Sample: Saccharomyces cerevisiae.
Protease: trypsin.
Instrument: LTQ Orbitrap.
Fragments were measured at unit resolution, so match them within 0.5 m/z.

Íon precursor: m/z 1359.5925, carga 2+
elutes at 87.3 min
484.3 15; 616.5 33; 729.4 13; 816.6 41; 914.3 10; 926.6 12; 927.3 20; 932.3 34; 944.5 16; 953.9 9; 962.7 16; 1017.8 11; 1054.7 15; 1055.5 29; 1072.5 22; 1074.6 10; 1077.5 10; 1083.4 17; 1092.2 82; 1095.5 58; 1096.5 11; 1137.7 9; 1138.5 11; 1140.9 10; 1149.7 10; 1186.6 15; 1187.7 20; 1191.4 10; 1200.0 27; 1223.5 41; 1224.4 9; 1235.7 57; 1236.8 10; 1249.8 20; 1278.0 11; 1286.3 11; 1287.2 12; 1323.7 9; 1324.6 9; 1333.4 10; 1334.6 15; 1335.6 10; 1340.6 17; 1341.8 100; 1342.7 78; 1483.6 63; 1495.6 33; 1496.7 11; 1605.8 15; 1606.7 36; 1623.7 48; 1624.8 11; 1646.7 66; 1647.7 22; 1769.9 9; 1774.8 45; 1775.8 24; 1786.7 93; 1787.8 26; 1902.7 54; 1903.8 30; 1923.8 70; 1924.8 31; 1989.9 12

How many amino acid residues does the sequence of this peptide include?
Peptide length = 22 residues.

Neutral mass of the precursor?
In daltons, 2717.170, from (m/z − 1.00728) × 2.

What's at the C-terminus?
Lysine, symbol K.

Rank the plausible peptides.
GYVTDMQHYQEMYQQSINEPEK
ID confidence: almost certain

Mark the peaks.
1786.7,y(14)
1092.2,y(17) 2+
1923.8,y(15)
1646.7,b(13)
1483.6,b(12)
1095.5,b(9)
1235.7,y(10)
1902.7,b(15)
1623.7,y(13)
1774.8,b(14)
1223.5,b(10)
816.6,y(7)
932.3,b(8)
1495.6,y(12)
616.5,y(5)
1924.8,y(15) 13C
1903.8,b(15) 13C
1055.5,y(9)-NH3
1200.0,y(19) 2+
1787.8,y(14) 13C
1775.8,b(14) 13C
1072.5,y(9)
1647.7,b(13) 13C
1249.8,y(20) 2+
927.3,y(8)-NH3
962.7,y(15) 2+
944.5,y(8)
1334.6,b(11)-H2O
1054.7,y(9)-H2O
484.3,y(4)-H2O
1605.8,y(13)-H2O
729.4,y(6)
1989.9,b(16)
926.6,y(8)-H2O
1096.5,b(9) 13C
1496.7,y(12) 13C
1624.8,y(13) 13C
1149.7,y(18) 2+
1236.8,y(10) 13C
914.3,b(8)-H2O
1077.5,b(9)-H2O
1224.4,b(10) 13C
1324.6,a(11)

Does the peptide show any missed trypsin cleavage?
It has none.

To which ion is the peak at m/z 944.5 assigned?
The ion at m/z 944.5 is y(8), corresponding to the last 8 residues (QSINEPEK), charge 1+.

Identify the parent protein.
Acetyl-coenzyme A synthetase 2 (ACS2, P52910), residues 32 to 53.